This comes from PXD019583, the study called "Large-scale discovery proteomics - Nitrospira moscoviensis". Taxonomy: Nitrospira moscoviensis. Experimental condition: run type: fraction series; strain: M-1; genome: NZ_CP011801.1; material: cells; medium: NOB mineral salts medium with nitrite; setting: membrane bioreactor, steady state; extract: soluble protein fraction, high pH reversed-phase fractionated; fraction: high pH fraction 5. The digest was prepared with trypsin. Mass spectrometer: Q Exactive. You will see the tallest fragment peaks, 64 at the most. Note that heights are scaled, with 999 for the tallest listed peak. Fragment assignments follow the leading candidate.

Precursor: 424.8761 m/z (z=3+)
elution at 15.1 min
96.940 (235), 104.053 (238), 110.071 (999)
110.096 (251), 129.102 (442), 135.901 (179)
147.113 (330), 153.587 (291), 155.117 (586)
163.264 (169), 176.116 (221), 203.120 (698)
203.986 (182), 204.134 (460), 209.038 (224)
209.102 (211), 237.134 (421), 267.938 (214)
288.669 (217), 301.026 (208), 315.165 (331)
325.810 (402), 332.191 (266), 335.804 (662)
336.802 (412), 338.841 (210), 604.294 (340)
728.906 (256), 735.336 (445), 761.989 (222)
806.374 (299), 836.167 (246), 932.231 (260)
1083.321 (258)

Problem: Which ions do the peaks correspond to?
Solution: imm. M at 104.053; imm. H at 110.071; y1-18 at 129.102; y1 at 147.113; a2 at 203.120; y2 at 204.134; y3-17 at 315.165; y3 at 332.191; y6 at 604.294; y7 at 735.336; y8 at 806.374

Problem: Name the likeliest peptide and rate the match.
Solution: VMVHAMGTNQGK - near certain

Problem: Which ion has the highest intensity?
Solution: m/z 110.071, ion imm. H, the immonium ion of histidine.

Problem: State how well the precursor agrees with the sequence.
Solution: Since the calculated m/z is 424.8778, the error works out to -3.9 ppm.

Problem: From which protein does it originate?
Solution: Uncharacterized protein (NITMOv2_2506, A0A0K2GDK2), residues 140 to 151.